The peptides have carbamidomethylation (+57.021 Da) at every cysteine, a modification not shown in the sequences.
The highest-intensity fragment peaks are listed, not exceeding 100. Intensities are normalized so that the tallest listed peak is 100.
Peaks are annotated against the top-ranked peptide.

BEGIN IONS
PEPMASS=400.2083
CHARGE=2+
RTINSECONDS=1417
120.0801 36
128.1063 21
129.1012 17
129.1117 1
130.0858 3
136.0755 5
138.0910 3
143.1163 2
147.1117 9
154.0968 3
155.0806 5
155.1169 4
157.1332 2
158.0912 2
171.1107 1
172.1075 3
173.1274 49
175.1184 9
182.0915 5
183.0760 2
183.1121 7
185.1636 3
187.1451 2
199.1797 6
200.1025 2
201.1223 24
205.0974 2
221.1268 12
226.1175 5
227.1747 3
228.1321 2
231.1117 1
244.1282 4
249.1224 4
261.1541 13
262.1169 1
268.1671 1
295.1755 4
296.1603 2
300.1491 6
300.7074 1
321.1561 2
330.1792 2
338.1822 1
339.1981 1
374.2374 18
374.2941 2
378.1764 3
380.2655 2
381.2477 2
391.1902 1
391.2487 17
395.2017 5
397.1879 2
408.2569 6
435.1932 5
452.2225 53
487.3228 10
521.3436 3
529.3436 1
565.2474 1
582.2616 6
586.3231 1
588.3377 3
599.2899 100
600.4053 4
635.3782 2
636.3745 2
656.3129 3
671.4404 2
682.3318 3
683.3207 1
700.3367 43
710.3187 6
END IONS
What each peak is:
ion	m/z
y1	175.12
y2	338.18
y3	395.20
y4	452.22
y5	599.29
y5²⁺	300.15
y6	700.34
b2	201.12
y1-NH3	158.09
y2-NH3	321.16
y3-NH3	378.18
y4-NH3	435.19
y5-NH3	582.26
y6-H2O	682.33
b2-H2O	183.11
b3-H2O	330.18
a2	173.13
int(FG)	205.10
int(TF-CO)	221.13
int(TF-H2O)	231.11
int(TF)	249.12
int(FGG)	262.12
F immonium	120.08
R immonium	129.11
Y immonium	136.08
Suggested sequence: VTFGGYR
Probability correct: 0.99
Modifications: none; Elemental formula: C37H54N10O10; Matched intensity: 64%; Bonds covered: 6 of 6; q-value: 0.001; Protein: Tyramine beta-hydroxylase (tbh-1, Q9XTQ6); Residues: 522-528; Species: Caenorhabditis elegans

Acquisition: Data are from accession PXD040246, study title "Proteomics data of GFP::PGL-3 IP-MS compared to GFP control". Sample from Caenorhabditis elegans. Sample conditions: material: embryos; treatment: heat stress (26 °C); extract: GFP-Trap immunoprecipitation. The digesting enzyme was trypsin. Acquisition details: instrument Orbitrap Exploris 480, fragmentation HCD.